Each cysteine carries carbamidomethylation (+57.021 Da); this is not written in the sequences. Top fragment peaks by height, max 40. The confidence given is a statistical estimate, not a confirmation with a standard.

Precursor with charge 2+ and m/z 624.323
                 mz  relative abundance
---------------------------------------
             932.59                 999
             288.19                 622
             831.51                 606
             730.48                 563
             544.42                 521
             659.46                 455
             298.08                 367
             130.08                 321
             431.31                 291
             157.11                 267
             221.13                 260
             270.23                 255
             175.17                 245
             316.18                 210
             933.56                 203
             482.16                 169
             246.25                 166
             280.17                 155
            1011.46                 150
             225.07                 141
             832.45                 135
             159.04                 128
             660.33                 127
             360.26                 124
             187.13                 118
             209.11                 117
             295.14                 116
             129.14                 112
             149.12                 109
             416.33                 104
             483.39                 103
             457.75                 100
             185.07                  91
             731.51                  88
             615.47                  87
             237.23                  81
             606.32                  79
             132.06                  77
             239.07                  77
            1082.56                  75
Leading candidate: EWTTADLAGKR 99%
Modifications: none | Molecular formula: C54H86N16O18 | Monoisotopic mass: 1246.6306 Da | Intensity explained: 68% | Backbone bonds with an ion: 8 of 10 | From protein: ATP phosphoribosyltransferase (hisG, A0QZX1) | Protein's organism: Mycolicibacterium smegmatis | Stretches of unproven order: E1-W2, G9-K10
Peak annotations: [(157.11, "y1-H2O"), (159.04, "imm. W"), (175.17, "y1"), (288.19, "a2"), (298.08, "b2-H2O"), (316.18, "b2"), (360.26, "y3"), (416.33, "y8^2"), (431.31, "y4"), (544.42, "y5"), (615.47, "precursor-H2O^2"), (659.46, "y6"), (660.33, "y6 isotope"), (730.48, "y7"), (731.51, "y7 isotope"), (831.51, "y8"), (832.45, "y8 isotope"), (932.59, "y9"), (933.56, "y9 isotope")]

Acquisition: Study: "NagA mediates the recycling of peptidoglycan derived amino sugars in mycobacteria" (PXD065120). The sample originates from Mycolicibacterium smegmatis. Sample conditions: material: whole cells; medium: Middlebrook 7H9; time: mid-exponential phase (OD600 0.8); genotype: nagA deletion mutant. Cleavage enzyme: trypsin. Instrument: Orbitrap Fusion. Low-resolution MS/MS; allow 0.5 m/z on fragment masses.